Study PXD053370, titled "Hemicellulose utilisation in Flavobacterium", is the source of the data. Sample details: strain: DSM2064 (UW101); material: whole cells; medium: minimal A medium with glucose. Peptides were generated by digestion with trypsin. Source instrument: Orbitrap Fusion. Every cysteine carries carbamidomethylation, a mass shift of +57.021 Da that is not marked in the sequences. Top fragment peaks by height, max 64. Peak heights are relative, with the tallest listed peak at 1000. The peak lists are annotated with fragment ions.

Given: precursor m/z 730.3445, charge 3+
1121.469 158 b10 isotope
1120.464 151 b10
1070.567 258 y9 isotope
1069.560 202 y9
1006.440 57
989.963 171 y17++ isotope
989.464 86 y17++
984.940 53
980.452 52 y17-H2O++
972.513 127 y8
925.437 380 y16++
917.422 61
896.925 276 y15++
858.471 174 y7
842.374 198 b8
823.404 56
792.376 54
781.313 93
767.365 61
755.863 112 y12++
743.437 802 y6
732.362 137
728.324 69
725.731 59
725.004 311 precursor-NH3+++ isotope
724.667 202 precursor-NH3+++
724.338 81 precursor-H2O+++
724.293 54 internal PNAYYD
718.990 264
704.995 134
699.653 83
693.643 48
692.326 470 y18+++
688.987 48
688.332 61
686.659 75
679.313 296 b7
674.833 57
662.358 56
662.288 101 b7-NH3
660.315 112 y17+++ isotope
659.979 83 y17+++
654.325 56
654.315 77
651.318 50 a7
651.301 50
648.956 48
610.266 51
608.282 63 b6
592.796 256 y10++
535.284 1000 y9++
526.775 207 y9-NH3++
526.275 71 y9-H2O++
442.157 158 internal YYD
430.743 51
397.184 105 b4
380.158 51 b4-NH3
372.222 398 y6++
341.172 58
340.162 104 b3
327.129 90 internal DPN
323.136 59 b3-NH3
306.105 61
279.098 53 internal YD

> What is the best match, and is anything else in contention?
NPQGPNAYYDPNDPTEIKR [99%]